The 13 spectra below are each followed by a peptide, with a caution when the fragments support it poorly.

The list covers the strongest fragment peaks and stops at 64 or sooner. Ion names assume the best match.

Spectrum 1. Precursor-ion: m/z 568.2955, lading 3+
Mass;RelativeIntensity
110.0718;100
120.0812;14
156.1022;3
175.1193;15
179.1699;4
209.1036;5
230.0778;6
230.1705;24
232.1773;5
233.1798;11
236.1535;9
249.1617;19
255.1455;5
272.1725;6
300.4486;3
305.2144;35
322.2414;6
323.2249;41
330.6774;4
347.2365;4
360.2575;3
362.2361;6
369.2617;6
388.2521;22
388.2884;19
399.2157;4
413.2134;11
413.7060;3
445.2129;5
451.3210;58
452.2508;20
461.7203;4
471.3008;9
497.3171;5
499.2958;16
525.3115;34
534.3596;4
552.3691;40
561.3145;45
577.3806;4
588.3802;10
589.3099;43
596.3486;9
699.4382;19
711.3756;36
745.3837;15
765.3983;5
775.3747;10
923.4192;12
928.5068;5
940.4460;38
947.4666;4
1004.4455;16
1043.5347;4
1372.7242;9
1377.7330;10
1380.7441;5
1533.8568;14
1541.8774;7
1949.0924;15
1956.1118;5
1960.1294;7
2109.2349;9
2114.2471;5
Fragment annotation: 451.32 y1 +K(tmtpro); 552.37 y2 +T; 699.44 y3 +F; 928.51 y5 +NN(deam); 1043.53 y6 +D; 452.25 b1 +(tmtpro)-M(ox); 589.31 b2 +H; 330.68 b3^2 +A; 775.37 b4 +D; 445.21 b5^2 +N; 1004.45 b6 +N(deam); 534.36 y2-18; 525.31 b2-64; 596.35 b3-64; 711.38 b4-64; 940.45 b6-64; 561.31 a2; 209.10 int. HA; 230.08 int. DN; 110.07 imm. H; 120.08 imm. F; 305.21 tag ion
Peptide: (tmtpro)-M(ox)HADNN(deam)FTK(tmtpro) (confidence 0.95) / (tmtpro)-M(ox)HADN(deam)NFTK(tmtpro) (confidence 0.05)
Precursor error: +0.3 ppm; Bonds covered: 8 of 8; Taxon: Homo sapiens; Observed mass: 1701.865 Da; Order taken from the database: none

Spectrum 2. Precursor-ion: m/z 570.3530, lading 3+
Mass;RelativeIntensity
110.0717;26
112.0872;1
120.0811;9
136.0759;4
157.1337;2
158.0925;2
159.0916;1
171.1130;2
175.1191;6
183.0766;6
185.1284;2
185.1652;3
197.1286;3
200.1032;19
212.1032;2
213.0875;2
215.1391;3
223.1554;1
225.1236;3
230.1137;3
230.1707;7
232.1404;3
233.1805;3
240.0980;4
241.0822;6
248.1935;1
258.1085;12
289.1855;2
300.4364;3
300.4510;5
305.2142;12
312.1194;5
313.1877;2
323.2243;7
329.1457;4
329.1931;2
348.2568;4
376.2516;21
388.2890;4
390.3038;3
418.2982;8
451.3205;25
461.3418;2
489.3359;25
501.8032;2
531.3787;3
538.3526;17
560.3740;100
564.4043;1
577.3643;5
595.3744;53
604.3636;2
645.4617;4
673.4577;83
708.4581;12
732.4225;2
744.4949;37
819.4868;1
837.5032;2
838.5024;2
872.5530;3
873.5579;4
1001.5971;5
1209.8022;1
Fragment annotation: 451.32 y1 +K(tmtpro); 538.35 y2 +S; 595.37 y3 +G; 708.46 y4 +L; 837.50 y5 +E; 376.25 b1 +(tmtpro)-A; 489.34 b2 +L; 560.37 b3 +A; 673.46 b4 +I; 744.49 b5 +A; 872.55 b6 +Q; 1001.60 b7 +E; 577.36 y3-18; 289.19 y3-18^2; 819.49 y5-18; 348.26 a1; 461.34 a2; 645.46 a4; 157.13 int. LA-28; 171.11 int. LG; 185.13 int. LA; 200.10 int. AQ; 230.11 int. QE-28; 240.10 int. QE-18; 258.11 int. QE; 313.19 int. IAQ; 329.15 int. AQE; 305.21 tag ion; 838.50 y5 M+1
Peptide: (tmtpro)-ALAIAQELGSK(tmtpro) (confidence 0.99)
Precursor error: -0.5 ppm; Bonds covered: 10 of 10; Taxon: Homo sapiens; Observed mass: 1708.037 Da; Order taken from the database: none

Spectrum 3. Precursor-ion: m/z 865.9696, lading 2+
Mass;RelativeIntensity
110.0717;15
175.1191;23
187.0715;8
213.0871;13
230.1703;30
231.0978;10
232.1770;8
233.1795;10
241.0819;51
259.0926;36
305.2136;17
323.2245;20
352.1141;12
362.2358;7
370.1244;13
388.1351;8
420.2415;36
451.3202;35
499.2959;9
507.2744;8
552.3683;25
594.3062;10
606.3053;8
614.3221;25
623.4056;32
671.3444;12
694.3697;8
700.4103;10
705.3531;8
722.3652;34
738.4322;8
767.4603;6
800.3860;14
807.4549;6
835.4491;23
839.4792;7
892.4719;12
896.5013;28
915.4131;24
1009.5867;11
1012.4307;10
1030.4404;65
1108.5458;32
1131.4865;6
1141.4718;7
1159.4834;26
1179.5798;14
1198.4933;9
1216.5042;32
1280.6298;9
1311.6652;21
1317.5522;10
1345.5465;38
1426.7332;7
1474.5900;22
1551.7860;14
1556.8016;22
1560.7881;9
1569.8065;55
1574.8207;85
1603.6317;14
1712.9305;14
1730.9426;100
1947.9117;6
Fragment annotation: 451.32 y1 +K(tmtpro); 552.37 y2 +T; 623.41 y3 +A; 738.43 y4 +D; 839.48 y5 +T; 896.50 y6 +G; 1009.59 y7 +L; 420.24 b1 +(tmtpro)-D; 507.27 b2 +S; 594.31 b3 +S; 722.37 b4 +Q; 835.45 b5 +L; 892.47 b6 +G; 1108.55 b8 +TD; 1179.58 b9 +A; 1280.63 b10 +T; 694.37 a4; 807.45 a5; 1730.94 prec; 305.21 tag ion
Peptide: (tmtpro)-DSSQLGTDATK(tmtpro) (confidence 0.90)
Precursor error: -5.6 ppm; Bonds covered: 10 of 10; Taxon: Homo sapiens; Observed mass: 1729.925 Da; Order taken from the database: none

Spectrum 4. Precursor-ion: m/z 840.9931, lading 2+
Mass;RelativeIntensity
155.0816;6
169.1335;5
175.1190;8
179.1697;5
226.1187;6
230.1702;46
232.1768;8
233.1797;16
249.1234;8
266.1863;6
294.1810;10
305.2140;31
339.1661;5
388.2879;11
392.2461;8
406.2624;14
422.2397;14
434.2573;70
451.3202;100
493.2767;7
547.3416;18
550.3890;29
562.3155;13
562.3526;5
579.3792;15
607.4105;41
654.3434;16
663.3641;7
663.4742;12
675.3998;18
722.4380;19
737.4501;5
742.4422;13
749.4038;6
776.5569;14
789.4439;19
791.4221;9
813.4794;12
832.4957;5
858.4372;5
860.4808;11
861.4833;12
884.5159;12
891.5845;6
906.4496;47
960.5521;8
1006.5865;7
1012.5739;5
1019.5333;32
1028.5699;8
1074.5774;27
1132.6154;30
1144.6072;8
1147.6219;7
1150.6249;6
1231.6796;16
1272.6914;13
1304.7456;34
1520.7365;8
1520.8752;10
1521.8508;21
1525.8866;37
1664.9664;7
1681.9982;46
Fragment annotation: 451.32 y1 +K(tmtpro); 550.39 y2 +V; 607.41 y3 +G; 722.44 y4 +N(deam); 1006.59 y7 +NAV; 434.26 b1 +(tmtpro)-E; 547.34 b2 +I; 675.40 b3 +Q; 789.44 b4 +N; 860.48 b5 +A; 1074.58 b7 +VN(deam); 406.26 a1; 305.21 tag ion; 861.48 b5 M+1
Peptide: (tmtpro)-EIQNAVN(deam)GVK(tmtpro) (confidence 0.99)
Precursor error: +0.8 ppm; Bonds covered: 9 of 9; Taxon: Homo sapiens; Observed mass: 1679.972 Da; Order taken from the database: none

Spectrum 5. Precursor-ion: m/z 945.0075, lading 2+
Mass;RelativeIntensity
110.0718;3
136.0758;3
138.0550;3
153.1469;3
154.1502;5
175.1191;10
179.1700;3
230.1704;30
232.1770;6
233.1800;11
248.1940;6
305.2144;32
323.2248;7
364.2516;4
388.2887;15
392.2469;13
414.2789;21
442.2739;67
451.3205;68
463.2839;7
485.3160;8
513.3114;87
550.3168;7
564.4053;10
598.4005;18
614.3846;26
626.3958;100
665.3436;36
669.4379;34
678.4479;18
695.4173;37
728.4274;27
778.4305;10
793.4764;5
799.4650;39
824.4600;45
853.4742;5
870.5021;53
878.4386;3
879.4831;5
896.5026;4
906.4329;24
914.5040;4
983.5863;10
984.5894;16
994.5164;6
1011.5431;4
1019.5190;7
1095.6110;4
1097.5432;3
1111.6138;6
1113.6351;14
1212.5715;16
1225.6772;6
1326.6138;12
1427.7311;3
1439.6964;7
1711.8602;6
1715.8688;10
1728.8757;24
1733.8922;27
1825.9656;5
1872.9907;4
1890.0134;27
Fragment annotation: 451.32 y1 +K(tmtpro); 614.38 y2 +Y; 728.43 y3 +N; 799.47 y4 +A; 870.50 y5 +A; 983.59 y6 +I; 442.27 b1 +(tmtpro)-H; 513.31 b2 +A; 626.40 b3 +I; 906.43 b5 +C(triox)E; 1019.52 b6 +I; 853.47 y5-17; 1095.61 y7-17; 414.28 a1; 485.32 a2; 598.40 a3; 878.44 a5; 110.07 imm. H; 136.08 imm. Y; 305.21 tag ion
Peptide: (tmtpro)-HAIC(triox)EIAANYK(tmtpro) (confidence 0.90)
Precursor error: -0.3 ppm; Bonds covered: 9 of 10; Taxon: Homo sapiens; Observed mass: 1888.000 Da; Order taken from the database: C4-E5

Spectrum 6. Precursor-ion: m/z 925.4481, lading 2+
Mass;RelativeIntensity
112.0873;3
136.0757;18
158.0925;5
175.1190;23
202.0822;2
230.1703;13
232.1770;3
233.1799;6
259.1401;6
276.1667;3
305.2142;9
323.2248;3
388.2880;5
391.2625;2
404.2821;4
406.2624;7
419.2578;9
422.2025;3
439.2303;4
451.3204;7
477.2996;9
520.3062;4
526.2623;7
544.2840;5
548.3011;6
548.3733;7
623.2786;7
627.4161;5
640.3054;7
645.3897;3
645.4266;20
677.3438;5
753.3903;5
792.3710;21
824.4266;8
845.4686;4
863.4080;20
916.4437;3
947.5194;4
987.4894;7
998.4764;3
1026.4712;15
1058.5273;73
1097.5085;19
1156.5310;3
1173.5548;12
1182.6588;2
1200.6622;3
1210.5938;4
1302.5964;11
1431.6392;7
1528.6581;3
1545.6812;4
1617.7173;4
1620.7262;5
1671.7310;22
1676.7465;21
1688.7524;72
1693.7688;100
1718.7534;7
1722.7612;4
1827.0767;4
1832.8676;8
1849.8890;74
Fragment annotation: 175.12 y1 +R; 276.17 y2 +T; 439.23 y3 +Y; 526.26 y4 +S; 640.31 y5 +N; 753.39 y6 +I; 824.43 y7 +A; 987.49 y8 +Y; 1058.53 y9 +A; 1173.55 y10 +D; 1302.60 y11 +Q(deam); 1431.64 y12 +E; 419.26 b1 +(tmtpro)-N; 548.30 b2 +E; 677.34 b3 +Q(deam); 792.37 b4 +D; 863.41 b5 +A; 1026.47 b6 +Y; 1097.51 b7 +A; 1210.59 b8 +I; 158.09 y1-17; 259.14 y2-17; 422.20 y3-17; 623.28 y5-17; 1156.53 y10-17; 391.26 a1; 520.31 a2; 998.48 a6; 916.44 prec-18^2; 1849.89 prec; 202.08 int. NS; 112.09 imm. R-17; 136.08 imm. Y; 305.21 tag ion
Peptide: (tmtpro)-NEQ(deam)DAYAINSYTR (confidence 0.99)
Precursor error: +0.1 ppm; Bonds covered: 12 of 12; Taxon: Homo sapiens; Observed mass: 1848.882 Da; Order taken from the database: none

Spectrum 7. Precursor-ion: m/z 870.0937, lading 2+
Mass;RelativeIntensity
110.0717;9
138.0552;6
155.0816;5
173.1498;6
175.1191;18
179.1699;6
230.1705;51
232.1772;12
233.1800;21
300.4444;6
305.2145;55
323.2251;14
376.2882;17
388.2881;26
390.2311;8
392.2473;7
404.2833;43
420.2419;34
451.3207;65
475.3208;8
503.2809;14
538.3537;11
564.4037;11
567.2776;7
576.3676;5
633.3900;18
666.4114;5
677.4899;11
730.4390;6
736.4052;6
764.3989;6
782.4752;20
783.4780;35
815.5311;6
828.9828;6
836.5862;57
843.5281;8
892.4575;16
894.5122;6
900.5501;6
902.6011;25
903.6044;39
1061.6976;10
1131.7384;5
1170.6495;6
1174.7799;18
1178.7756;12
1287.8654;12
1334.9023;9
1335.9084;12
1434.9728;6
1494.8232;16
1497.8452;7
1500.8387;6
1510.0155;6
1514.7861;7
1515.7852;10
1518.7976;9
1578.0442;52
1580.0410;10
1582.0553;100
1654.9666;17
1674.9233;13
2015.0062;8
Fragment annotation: 451.32 y1 +K(tmtpro); 564.40 y2 +L; 677.49 y3 +L; 902.60 y5 +PQ; 1334.90 y6 +K(tmtpro); 404.28 b1 +(tmtpro)-V; 836.59 b2 +K(tmtpro); 1061.70 b4 +PQ; 1174.78 b5 +L; 1287.87 b6 +L; 376.29 a1; 305.21 tag ion; 903.60 y5 M+1; 1335.91 y6 M+1
Peptide: (tmtpro)-VK(tmtpro)PQLLK(tmtpro) picked at isotope +1 (confidence 0.95)
Bonds covered: 5 of 6; Taxon: Homo sapiens; Observed mass: 1738.173 Da (M+1 peak); Order taken from the database: P3-Q4

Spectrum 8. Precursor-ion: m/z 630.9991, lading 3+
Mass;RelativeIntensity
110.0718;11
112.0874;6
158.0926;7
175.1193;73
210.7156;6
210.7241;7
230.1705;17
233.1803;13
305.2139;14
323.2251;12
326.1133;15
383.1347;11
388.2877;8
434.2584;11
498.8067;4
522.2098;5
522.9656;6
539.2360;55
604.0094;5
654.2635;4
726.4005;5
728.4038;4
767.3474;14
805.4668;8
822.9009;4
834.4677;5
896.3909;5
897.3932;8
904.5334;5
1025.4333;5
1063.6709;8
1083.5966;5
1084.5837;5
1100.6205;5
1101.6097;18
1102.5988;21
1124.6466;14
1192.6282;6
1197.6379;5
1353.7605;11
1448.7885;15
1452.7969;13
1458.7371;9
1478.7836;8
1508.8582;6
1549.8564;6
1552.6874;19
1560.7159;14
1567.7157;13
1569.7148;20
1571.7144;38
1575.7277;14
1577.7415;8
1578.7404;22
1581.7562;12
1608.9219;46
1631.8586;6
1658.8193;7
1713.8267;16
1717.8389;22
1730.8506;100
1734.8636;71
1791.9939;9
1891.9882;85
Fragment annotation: 175.12 y1 +R; 326.11 y2 +C(triox); 383.13 y3 +G; 539.24 y4 +R; 654.26 y5 +D; 767.35 y6 +L; 896.39 y7 +E; 1025.43 y8 +E; 434.26 b1 +(tmtpro)-E; 1124.65 b4 +K(tmtpro)EE; 1508.86 b7 +LDR; 158.09 y1-17; 522.21 y4-17; 112.09 imm. R-17; 305.21 tag ion
Peptide: (tmtpro)-EK(tmtpro)EELDRGC(triox)R (confidence 0.90)
Precursor error: -0.4 ppm; Bonds covered: 9 of 9; Taxon: Homo sapiens; Observed mass: 1889.975 Da; Order taken from the database: none

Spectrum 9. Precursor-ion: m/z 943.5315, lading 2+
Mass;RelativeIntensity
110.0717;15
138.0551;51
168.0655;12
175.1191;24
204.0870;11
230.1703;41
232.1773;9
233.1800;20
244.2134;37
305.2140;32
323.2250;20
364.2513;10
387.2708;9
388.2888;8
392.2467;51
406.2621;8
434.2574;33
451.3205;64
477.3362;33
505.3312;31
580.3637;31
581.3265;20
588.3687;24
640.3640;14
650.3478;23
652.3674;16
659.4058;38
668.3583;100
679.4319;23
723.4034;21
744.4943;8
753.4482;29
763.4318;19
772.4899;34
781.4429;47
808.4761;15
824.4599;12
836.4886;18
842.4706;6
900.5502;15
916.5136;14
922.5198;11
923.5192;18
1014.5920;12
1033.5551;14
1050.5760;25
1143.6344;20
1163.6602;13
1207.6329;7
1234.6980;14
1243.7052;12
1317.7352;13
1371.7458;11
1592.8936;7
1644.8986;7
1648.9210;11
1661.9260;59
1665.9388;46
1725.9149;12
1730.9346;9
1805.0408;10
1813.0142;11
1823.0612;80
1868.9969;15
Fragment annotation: 451.32 y1 +K(tmtpro); 580.36 y2 +E; 679.43 y3 +V; 808.48 y4 +E; 922.52 y5 +N; 1050.58 y6 +Q; 1163.66 y7 +I; 1234.70 y8 +A; 392.25 b1 +(tmtpro)-S; 505.33 b2 +I; 652.37 b3 +M(ox); 723.40 b4 +A; 836.49 b5 +I; 1207.63 b8 +QNE; 1033.56 y6-17; 1317.74 y9-64; 588.37 b3-64; 659.41 b4-64; 772.49 b5-64; 900.55 b6-64; 1014.59 b7-64; 1143.63 b8-64; 1371.75 b10-64; 364.25 a1; 477.34 a2; 305.21 tag ion
Peptide: (tmtpro)-SIM(ox)AIQNEVEK(tmtpro) (confidence 0.99)
Precursor error: +0.5 ppm; Bonds covered: 10 of 10; Taxon: Homo sapiens; Observed mass: 1885.048 Da; Order taken from the database: none

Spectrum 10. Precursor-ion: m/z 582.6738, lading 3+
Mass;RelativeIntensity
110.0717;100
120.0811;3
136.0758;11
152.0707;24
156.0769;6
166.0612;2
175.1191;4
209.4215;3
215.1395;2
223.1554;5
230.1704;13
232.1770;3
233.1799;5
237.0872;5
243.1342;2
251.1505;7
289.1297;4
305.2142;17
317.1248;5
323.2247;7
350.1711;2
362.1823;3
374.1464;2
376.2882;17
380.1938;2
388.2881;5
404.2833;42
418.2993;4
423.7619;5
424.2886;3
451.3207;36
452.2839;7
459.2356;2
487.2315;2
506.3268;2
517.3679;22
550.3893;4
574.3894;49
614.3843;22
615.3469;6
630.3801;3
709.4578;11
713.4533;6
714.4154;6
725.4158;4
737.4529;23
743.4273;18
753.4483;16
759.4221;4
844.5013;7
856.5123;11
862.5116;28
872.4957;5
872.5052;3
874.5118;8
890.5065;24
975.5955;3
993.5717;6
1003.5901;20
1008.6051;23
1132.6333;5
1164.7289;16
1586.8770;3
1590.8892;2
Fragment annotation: 451.32 y1 +K(tmtpro); 614.38 y2 +Y; 743.43 y3 +E; 856.51 y4 +L; 404.28 b1 +(tmtpro)-V; 517.37 b2 +I; 574.39 b3 +G; 737.45 b4 +Y; 890.51 b5 +H(ox); 1003.59 b6 +L; 1132.63 b7 +E; 725.42 y3-18; 872.50 b5-18; 376.29 a1; 709.46 a4; 862.51 a5; 975.60 a6; 215.14 int. LE-28; 243.13 int. LE; 289.13 int. YH(ox)-28; 317.12 int. YH(ox); 374.15 int. GYH(ox); 487.23 int. IGYH(ox); 110.07 imm. H; 136.08 imm. Y; 305.21 tag ion
Peptide: (tmtpro)-VIGYH(ox)LEYK(tmtpro) (confidence 0.55)
Observed mass: 1745.000 Da

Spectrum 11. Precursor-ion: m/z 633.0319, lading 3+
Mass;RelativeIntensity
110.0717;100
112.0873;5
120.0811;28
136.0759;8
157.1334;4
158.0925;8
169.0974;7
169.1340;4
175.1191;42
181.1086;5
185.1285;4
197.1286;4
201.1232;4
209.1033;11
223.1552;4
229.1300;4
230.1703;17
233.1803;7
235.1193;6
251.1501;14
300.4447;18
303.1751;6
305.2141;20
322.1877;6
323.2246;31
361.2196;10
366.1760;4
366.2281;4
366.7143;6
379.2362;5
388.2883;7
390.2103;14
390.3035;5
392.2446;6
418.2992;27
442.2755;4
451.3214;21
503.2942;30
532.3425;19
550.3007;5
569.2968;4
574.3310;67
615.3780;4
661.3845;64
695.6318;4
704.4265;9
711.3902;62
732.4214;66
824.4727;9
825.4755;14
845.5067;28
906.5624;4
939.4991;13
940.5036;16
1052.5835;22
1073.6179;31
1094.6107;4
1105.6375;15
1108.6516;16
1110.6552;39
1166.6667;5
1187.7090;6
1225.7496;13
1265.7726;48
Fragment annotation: 175.12 y1 +R; 390.21 y4 +GSA; 503.29 y5 +L; 574.33 y6 +A; 711.39 y7 +H; 824.47 y8 +L; 939.50 y9 +D; 1052.58 y10 +L; 418.30 b1 +(tmtpro)-L; 532.34 b2 +N; 661.38 b3 +Q(deam); 732.42 b4 +A; 845.51 b5 +L; 1073.62 b7 +LD; 158.09 y1-17; 229.13 y2-17; 390.30 a1; 704.43 a4; 157.13 int. AL-28; 181.11 int. HA-28; 185.13 int. AL; 209.10 int. HA; 223.16 int. LH-28; 251.15 int. LH; 322.19 int. LHA; 366.18 int. DLH; 110.07 imm. H; 112.09 imm. R-17; 305.21 tag ion
Peptide: (tmtpro)-LNQ(deam)ALLDLHALGSAR (confidence 0.98)
Precursor error: -0.8 ppm; Bonds covered: 12 of 14; Taxon: Homo sapiens; Observed mass: 1896.074 Da; Order taken from the database: G12-A14

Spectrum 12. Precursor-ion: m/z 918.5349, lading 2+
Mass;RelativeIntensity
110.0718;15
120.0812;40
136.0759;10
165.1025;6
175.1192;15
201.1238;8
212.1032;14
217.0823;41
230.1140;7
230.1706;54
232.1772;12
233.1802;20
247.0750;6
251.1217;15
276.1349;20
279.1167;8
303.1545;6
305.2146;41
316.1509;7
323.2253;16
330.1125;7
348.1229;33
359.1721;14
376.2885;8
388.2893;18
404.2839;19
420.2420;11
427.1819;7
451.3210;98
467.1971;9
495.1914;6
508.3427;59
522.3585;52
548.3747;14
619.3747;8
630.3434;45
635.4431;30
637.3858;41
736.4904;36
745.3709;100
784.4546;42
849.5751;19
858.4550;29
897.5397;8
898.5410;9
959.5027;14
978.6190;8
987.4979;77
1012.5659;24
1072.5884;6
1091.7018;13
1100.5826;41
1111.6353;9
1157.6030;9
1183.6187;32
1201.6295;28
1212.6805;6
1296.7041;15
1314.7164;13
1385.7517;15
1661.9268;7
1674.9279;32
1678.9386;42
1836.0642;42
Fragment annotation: 451.32 y1 +K(tmtpro); 522.36 y2 +A; 635.44 y3 +L; 736.49 y4 +T; 849.58 y5 +L; 978.62 y6 +E; 1091.70 y7 +L; 420.24 b1 +(tmtpro)-D; 630.34 b3 +ID(-h2o); 745.37 b4 +D; 858.46 b5 +L; 987.50 b6 +E; 1100.58 b7 +L; 1201.63 b8 +T; 1314.72 b9 +L; 1385.75 b10 +A; 1183.62 b8-18; 1296.70 b9-18; 959.50 a6; 1072.59 a7; 1836.06 prec; 305.21 tag ion
Peptide: (tmtpro)-DID(-h2o)DLELTLAK(tmtpro) (confidence 0.85)
Precursor error: +0.8 ppm; Bonds covered: 9 of 10; Observed mass: 1835.055 Da; Order taken from the database: I2-D3

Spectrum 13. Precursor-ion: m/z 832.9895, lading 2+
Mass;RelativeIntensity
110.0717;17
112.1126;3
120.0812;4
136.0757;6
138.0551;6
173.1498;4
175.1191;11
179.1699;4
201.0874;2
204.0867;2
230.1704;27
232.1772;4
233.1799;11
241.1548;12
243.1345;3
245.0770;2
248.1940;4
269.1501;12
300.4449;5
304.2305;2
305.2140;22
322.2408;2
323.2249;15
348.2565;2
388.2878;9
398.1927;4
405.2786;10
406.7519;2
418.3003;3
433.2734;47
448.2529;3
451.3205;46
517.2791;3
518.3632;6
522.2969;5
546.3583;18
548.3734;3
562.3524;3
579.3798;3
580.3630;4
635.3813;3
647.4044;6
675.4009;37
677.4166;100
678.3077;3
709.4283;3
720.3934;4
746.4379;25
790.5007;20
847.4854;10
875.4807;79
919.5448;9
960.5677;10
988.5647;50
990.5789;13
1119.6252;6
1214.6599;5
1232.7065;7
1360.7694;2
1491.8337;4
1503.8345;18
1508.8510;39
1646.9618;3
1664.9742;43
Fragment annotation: 451.32 y1 +K(tmtpro); 580.36 y2 +E; 677.42 y3 +P; 790.50 y4 +L; 919.54 y5 +E; 990.58 y6 +A; 1119.63 y7 +E; 1232.71 y8 +L; 433.27 b1 +(tmtpro)-Q; 546.36 b2 +L; 675.40 b3 +E; 746.44 b4 +A; 875.48 b5 +E; 988.56 b6 +L; 1214.66 b8 +PE; 562.35 y2-18; 405.28 a1; 518.36 a2; 647.40 a3; 847.49 a5; 960.57 a6; 1664.97 prec; 201.09 int. EA; 243.13 int. LE; 305.21 tag ion
Peptide: (tmtpro)-QLEAELPEK(tmtpro) (confidence 0.99)
Precursor error: +0.2 ppm; Bonds covered: 8 of 8; Taxon: Homo sapiens; Observed mass: 1663.964 Da; Order taken from the database: none

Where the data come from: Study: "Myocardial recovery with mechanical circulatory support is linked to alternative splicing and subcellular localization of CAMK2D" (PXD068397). The biological source of the sample is Homo sapiens. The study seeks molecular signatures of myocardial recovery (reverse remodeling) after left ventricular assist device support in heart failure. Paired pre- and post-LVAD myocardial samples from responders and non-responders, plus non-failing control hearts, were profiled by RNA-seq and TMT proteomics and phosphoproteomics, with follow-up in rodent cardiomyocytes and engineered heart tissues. Peptides were generated by digestion with trypsin. Source instrument: Q Exactive HF-X. Peaks come from MaxQuant's processed lists, in which most multiply charged fragments are given as 1+.